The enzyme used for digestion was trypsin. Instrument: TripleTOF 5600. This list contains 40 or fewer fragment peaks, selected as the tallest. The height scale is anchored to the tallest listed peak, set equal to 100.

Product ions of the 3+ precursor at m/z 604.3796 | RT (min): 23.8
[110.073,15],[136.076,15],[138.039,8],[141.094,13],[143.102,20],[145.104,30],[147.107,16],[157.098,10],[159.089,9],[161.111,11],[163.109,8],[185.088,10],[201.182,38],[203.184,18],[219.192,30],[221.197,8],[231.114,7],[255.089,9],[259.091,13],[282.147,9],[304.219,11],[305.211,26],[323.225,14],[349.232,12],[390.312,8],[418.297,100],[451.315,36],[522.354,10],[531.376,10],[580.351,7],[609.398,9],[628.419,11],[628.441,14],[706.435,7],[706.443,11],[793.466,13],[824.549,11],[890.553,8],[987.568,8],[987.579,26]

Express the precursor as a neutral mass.
A neutral mass of 1810.117 Da follows from (m/z − 1.00728) × 3.

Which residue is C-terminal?
K, that is, lysine.

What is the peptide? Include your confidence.
- [iTRAQ8plex]-IPIPVPPSPSAK[iTRAQ8plex], 99%

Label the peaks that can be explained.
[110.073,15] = unassigned,[136.076,15] = unassigned,[138.039,8] = unassigned,[141.094,13] = unassigned,[143.102,20] = unassigned,[145.104,30] = unassigned,[147.107,16] = unassigned,[157.098,10] = unassigned,[159.089,9] = unassigned,[161.111,11] = unassigned,[163.109,8] = unassigned,[185.088,10] = unassigned,[201.182,38] = unassigned,[203.184,18] = unassigned,[219.192,30] = unassigned,[221.197,8] = unassigned,[231.114,7] = unassigned,[255.089,9] = unassigned,[259.091,13] = unassigned,[282.147,9] = PPS internal,[304.219,11] = unassigned,[305.211,26] = tag ion,[323.225,14] = unassigned,[349.232,12] = unassigned,[390.312,8] = unassigned,[418.297,100] = b(1),[451.315,36] = y(1),[522.354,10] = y(2),[531.376,10] = unassigned,[580.351,7] = unassigned,[609.398,9] = y(3),[628.419,11] = unassigned,[628.441,14] = b(3),[706.435,7] = unassigned,[706.443,11] = y(4),[793.466,13] = y(5),[824.549,11] = b(5),[890.553,8] = unassigned,[987.568,8] = unassigned,[987.579,26] = y(7)

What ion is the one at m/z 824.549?
Ion b(5) is the peak at m/z 824.549: the first 5 residues (IPIPV), charge 1+.

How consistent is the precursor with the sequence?
The expected m/z is 604.3799, making the error -0.4 ppm.

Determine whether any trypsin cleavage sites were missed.
Zero.

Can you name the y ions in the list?
y1, y2, y3, y4, y5 and y7.